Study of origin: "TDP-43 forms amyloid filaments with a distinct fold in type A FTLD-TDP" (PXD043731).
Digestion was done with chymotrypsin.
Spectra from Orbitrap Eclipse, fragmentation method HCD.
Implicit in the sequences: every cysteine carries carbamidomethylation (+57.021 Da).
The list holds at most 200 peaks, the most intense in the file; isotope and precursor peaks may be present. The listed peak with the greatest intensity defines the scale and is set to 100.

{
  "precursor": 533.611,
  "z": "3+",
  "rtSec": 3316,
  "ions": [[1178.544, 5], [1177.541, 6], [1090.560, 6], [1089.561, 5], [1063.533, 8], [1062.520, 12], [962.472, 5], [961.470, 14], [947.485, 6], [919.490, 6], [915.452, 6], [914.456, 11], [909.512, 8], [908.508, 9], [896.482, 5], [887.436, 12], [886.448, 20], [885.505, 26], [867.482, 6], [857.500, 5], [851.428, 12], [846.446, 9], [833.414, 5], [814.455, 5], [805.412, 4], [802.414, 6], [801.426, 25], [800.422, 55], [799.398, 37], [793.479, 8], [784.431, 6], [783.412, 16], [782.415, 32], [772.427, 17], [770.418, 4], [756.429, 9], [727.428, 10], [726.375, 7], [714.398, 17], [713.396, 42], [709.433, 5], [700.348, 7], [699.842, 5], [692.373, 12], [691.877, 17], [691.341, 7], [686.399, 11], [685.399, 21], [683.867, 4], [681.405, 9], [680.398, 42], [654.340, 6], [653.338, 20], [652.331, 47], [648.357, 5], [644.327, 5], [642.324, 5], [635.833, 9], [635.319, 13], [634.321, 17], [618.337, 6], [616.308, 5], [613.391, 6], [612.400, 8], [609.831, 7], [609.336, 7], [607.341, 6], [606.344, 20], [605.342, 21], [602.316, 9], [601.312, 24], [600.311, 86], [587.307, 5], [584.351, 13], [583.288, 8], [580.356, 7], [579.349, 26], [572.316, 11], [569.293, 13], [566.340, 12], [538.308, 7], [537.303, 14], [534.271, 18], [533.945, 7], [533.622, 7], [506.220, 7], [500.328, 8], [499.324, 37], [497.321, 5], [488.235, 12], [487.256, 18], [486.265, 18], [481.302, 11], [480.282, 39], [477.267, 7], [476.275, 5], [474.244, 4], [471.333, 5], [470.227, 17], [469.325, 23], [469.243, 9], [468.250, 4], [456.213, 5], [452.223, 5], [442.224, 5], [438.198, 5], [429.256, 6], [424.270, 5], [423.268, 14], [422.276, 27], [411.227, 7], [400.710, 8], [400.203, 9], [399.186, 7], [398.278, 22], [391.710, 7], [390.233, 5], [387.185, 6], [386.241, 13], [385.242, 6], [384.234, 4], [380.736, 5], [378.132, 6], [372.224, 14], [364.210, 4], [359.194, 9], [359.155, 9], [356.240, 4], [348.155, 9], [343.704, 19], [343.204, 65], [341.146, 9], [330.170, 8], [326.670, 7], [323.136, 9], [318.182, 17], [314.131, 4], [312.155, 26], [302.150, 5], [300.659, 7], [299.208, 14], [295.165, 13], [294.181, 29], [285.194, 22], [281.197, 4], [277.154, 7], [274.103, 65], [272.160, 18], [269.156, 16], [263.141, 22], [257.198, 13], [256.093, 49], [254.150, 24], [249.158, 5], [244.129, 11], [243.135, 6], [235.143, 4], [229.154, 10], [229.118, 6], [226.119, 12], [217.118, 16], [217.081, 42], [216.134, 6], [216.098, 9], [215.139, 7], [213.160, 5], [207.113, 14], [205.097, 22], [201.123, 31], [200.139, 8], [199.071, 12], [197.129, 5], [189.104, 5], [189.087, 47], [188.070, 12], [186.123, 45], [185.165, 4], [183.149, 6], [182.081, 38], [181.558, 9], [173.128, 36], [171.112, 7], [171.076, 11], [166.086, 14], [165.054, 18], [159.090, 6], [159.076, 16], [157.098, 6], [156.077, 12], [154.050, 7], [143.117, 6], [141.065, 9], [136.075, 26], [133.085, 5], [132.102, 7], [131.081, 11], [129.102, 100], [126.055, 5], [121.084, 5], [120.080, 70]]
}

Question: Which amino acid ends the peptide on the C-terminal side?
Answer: F, that is, phenylalanine.

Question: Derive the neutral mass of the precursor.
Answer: (m/z − 1.00728) × 3 = 1597.811 Da.

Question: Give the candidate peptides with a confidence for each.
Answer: SEIRNISFN(deam)DKKF (0.99)

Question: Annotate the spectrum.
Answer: [(166.09, "y1"), (294.18, "y2"), (422.28, "y3"), (537.30, "y4"), (269.16, "y4(2+)"), (652.33, "y5"), (326.67, "y5(2+)"), (799.40, "y6"), (400.20, "y6(2+)"), (691.88, "y11(2+)"), (217.08, "b2"), (330.17, "b3"), (486.27, "b4"), (600.31, "b5"), (300.66, "b5(2+)"), (713.40, "b6"), (800.42, "b7"), (947.49, "b8"), (1062.52, "b9"), (1177.54, "b10"), (277.15, "y2-17"), (634.32, "y5-18"), (199.07, "b2-18"), (312.16, "b3-18"), (469.24, "b4-17"), (583.29, "b5-17"), (782.42, "b7-18"), (391.71, "b7-18(2+)"), (644.33, "b11-18(2+)"), (189.09, "a2"), (572.32, "a5"), (685.40, "a6"), (772.43, "a7"), (359.16, "internal N(deam)DK"), (372.22, "internal DKK"), (378.13, "internal FN(deam)D"), (384.23, "internal IRN"), (497.32, "internal IRNI"), (120.08, "immonium F"), (121.08, "immonium F iso1"), (538.31, "y4 iso1"), (601.31, "b5 iso1"), (602.32, "b5 iso2"), (635.32, "y5-18 iso1"), (653.34, "y5 iso1"), (654.34, "y5 iso2"), (686.40, "a6 iso1"), (692.37, "y11(2+) iso1"), (714.40, "b6 iso1"), (783.41, "b7-18 iso1"), (801.43, "b7 iso1"), (1178.54, "b10 iso1")]

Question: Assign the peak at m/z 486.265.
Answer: You are looking at b4 at m/z 486.265, which corresponds to the first 4 residues (SEIR), charge 1+.

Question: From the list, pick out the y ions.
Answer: y1, y2, y3, y4, y5, y6 and y11.

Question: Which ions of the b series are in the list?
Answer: b2, b3, b4, b5, b6, b7, b8, b9 and b10.

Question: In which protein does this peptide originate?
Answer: Moesin (MSN, P26038), residues 243 to 255 (shared; other genes: 2).